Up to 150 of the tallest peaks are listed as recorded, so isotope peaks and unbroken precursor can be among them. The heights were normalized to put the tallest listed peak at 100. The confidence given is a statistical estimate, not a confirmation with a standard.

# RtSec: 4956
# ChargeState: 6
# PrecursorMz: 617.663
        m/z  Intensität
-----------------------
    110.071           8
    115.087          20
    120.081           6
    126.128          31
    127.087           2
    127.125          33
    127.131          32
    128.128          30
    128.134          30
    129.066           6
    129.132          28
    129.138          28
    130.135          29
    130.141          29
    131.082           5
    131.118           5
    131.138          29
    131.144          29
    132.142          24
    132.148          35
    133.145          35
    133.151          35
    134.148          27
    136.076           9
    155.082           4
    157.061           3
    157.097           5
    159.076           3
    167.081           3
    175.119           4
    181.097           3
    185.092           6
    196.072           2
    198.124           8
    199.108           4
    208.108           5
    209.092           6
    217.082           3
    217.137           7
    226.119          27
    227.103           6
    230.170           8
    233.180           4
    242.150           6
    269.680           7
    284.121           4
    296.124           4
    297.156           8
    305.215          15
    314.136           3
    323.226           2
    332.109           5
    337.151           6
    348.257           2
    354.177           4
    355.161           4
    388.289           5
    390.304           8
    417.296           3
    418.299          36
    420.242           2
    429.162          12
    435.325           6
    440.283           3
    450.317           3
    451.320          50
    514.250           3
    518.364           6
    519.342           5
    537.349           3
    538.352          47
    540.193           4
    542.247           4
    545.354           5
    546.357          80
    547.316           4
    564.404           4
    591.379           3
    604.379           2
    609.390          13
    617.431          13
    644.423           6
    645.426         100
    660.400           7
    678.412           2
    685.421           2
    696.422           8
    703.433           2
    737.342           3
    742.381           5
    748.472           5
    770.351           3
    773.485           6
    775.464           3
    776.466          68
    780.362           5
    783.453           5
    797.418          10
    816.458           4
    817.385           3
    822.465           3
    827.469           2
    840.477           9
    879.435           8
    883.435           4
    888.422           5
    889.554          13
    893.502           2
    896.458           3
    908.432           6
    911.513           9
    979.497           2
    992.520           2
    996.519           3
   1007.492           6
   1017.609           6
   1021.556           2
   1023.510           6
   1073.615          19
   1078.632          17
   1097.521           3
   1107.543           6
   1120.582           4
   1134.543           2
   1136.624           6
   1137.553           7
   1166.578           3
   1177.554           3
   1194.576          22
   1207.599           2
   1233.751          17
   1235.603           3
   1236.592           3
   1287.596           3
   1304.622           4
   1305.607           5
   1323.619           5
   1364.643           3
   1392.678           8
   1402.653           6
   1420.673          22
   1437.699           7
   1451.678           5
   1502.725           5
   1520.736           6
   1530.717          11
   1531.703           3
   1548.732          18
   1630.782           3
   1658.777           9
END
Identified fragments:
y1 451.32
y2 538.35
y2^2 269.68
y3 609.39
y4 696.42
y5 783.45
y6 840.48
y7 911.51
y9 1136.62
b1 418.30
b2 546.36
b3 645.43
b4 776.47
b5 889.55
b6 1017.61
y3-H2O 591.38
y4-H2O 678.41
y6-H2O 822.47
y7-H2O 893.50
y8-H2O 1021.56
a1 390.30
a2 518.36
a4 748.47
internal GP-CO 127.09
internal AG 129.07
internal SA-CO 131.08
internal GP 155.08
internal PS-CO 157.10
internal SA 159.08
internal PS-H2O 167.08
internal PS 185.09
internal QP-CO 198.12
internal PE-CO 199.11
internal PE-H2O 209.09
internal SE 217.08
internal QP 226.12
internal PE 227.10
internal IQ 242.15
internal PSE-H2O 296.12
internal PQA 297.16
internal PSE 314.14
internal SED 332.11
internal PEQ-H2O 337.15
internal QPQ 354.18
internal PEQ 355.16
internal PSED 429.16
internal PSEDI 542.25
tag ion 305.22
tag reporter 126.13
tag reporter 127.13
tag reporter 127.13
tag reporter 128.13
tag reporter 128.13
tag reporter 129.13
tag reporter 129.14
tag reporter 130.14
tag reporter 130.14
tag reporter 131.14
tag reporter 131.14
tag reporter 132.14
tag reporter 132.15
tag reporter 133.15
tag reporter 133.15
tag reporter 134.15
Potential peptides: {"[TMTpro]-LQVMIQPSEDIVRPENGPEQPQAGSSASK[TMTpro]": "confident, 99%"}
PTMs: a TMTpro tag on the N-terminus and a TMTpro tag on K29 | Monoisotopic mass: 3699.9387 Da | Intensity explained: 69% | Bond coverage: 14 of 28

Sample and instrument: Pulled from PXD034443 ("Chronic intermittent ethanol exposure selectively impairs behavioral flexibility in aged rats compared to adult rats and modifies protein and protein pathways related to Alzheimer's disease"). Species of origin: Rattus norvegicus. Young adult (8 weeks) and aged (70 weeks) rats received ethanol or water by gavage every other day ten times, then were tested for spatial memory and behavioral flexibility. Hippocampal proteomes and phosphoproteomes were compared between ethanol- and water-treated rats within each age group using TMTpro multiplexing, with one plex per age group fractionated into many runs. Sample details: material: hippocampus; time: young adult (8 weeks old at start); tmt mix: ethanol gavage and water gavage rats; fraction: 3. Digest: trypsin. Run on Q Exactive HF.